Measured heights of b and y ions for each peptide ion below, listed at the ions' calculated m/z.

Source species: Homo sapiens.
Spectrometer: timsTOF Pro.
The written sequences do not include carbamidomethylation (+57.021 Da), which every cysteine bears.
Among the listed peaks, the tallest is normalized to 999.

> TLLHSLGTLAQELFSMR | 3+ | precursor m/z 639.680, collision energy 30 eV
455.726 630 y7^2
465.282 409 b4
468.779 699 b9^2
540.260 748 y4
552.314 280 b5
568.327 413 b11^2
632.848 999 b12^2
653.344 251 y5
665.398 217 b6
782.387 310 y6
806.441 423 b15^2
823.467 537 b8
910.445 517 y7
936.551 521 b9
981.482 138 y8
1007.588 340 b10
1135.647 487 b11

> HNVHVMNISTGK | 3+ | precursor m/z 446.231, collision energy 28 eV
244.622 695 b4^2
252.109 999 b2
351.178 819 b3
359.676 443 b6^2
392.214 407 y4
416.698 505 b7^2
488.236 350 b4
505.298 391 y5
587.305 592 b5
619.341 803 y6
718.345 469 b6
750.381 397 y7
832.388 227 b7
945.472 376 b8

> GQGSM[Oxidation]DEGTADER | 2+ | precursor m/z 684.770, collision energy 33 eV
304.162 999 y2
419.188 799 y3
490.226 711 y4
648.295 588 y6
777.337 523 y7
892.364 523 y8
1039.400 664 y9
1183.453 329 y11

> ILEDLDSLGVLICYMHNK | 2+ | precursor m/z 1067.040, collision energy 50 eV
227.175 561 b2
398.215 504 y3
471.245 476 b4
529.255 380 y4
584.329 257 b5
692.318 238 y5
699.356 999 b6
786.388 571 b7
852.349 623 y6
899.472 262 b8
956.494 390 b9
965.433 447 y7
1055.562 238 b10
1078.517 480 y8
1168.646 357 b11
1177.586 471 y9
1234.607 423 y10
1347.691 266 y11
1434.723 228 y12
1441.761 214 b13
1549.750 224 y13

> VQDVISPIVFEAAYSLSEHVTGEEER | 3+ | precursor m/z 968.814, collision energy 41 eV
228.134 49 b2
343.161 464 b3
433.204 454 y3
442.230 497 b4
619.268 324 y5
642.346 751 b6
720.316 654 y6
768.352 664 y13^2
819.384 205 y7
977.445 330 y17^2
1132.047 999 y20^2
1175.563 432 y21^2
1232.106 599 y22^2
1339.153 470 y24^2
1365.661 351 b25^2
1372.634 654 y12

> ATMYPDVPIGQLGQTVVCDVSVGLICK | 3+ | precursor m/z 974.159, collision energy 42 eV
304.133 716 b3
467.196 710 b4
533.312 502 y4
564.249 452 b5
590.333 999 y5
679.276 427 b6
689.401 214 y6
776.433 383 y7
778.344 452 b7
875.502 440 y8
990.529 823 y9
1072.066 534 y20^2
1121.600 346 y21^2
1150.559 559 y10
1227.640 534 y23^2
1249.628 672 y11
1286.645 320 b12
1348.696 82 y12
1449.744 408 y13

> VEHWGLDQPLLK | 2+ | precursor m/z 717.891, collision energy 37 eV
366.177 999 b3
373.281 360 y3
470.334 473 y4
552.257 285 b4
598.392 323 y5
609.278 240 b5
713.419 207 y6
722.362 781 b6
826.503 233 y7
837.389 203 b7
883.525 672 y8
965.448 34 b8
1062.500 207 b9
1069.604 515 y9
1175.584 330 b10

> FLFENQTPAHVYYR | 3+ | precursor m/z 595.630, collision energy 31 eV
338.182 465 y2
404.709 182 y6^2
453.235 653 y7^2
501.246 579 y3
600.314 460 y4
624.810 999 y10^2
689.331 551 y11^2
737.373 352 y5
762.865 647 y12^2
808.410 431 y6
905.463 738 y7
1006.510 420 y8
1134.569 272 y9
1248.612 272 y10

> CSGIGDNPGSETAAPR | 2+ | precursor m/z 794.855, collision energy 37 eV
272.172 999 y2
305.091 583 b3
414.246 429 y4
418.175 329 b4
515.294 845 y5
590.224 919 b6
644.336 711 y6
704.267 396 b7
731.368 288 y7
788.390 442 y8
885.442 335 y9
945.373 322 b10
999.485 442 y10
1114.512 503 y11
1171.534 416 y12
1317.538 389 b14

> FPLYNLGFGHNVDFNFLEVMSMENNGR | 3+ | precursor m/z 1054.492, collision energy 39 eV
589.269 386 y5
630.812 999 b11^2
635.319 668 b5
737.859 544 b13^2
748.403 434 b6
807.341 737 y7
938.382 847 y8
941.949 538 b16^2
952.493 207 b8
998.491 613 b17^2
1037.450 765 y9
1063.013 427 b18^2
1112.547 675 b19^2
1146.573 331 b10
1166.493 62 y10
1279.577 634 y11

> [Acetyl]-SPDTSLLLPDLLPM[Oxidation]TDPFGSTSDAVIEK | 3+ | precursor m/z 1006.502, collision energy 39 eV
276.155 999 y2
761.404 897 y7
912.440 824 y17^2
966.514 711 b9
1006.505 381 y10
1153.573 979 y11
1250.626 824 y12
1466.701 216 y14

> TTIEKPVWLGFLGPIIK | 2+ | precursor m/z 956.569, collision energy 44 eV
260.197 480 y2
316.187 514 b3
445.229 928 b4
470.334 276 y4
527.355 999 y5
573.324 823 b5
640.439 409 y6
670.377 423 b6
769.445 209 b7
787.508 376 y7
844.529 371 y8
955.525 528 b8
957.613 419 y9
1068.609 352 b9
1143.693 304 y10
1242.761 276 y11
1339.814 652 y12
1467.909 162 y13
1596.951 52 y14

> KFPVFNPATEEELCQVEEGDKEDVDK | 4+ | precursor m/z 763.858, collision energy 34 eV
262.140 122 y2
276.171 142 b2
361.208 195 y3
367.205 256 b6^2
373.223 140 b3
415.732 541 b7^2
451.250 121 b8^2
453.214 197 y8^2
472.292 496 b4
476.235 306 y4
501.774 237 b9^2
517.735 19 y9^2
566.295 216 b10^2
582.257 381 y10^2
605.278 308 y5
619.360 90 b5
630.817 291 b11^2
631.791 237 y11^2
695.338 157 b12^2
695.820 243 y12^2
733.373 297 y6
733.403 999 b6
751.880 172 b13^2
775.836 748 y13^2
830.456 134 b7
832.378 344 y14^2
848.400 101 y7
896.899 561 y15^2
901.493 360 b8
905.421 348 y8
961.420 207 y16^2
1002.541 163 b9
1025.942 408 y17^2
1034.464 136 y9
1076.465 727 y18^2
1111.984 432 y19^2
1131.583 80 b10
1160.510 201 y20^2
1160.526 126 b20^2
1163.506 297 y10
1260.626 42 b11
1262.575 73 y11
1291.066 128 y22^2
1389.668 63 b12
1390.633 77 y12
1502.753 54 b13
1550.664 201 y13
1662.783 92 b14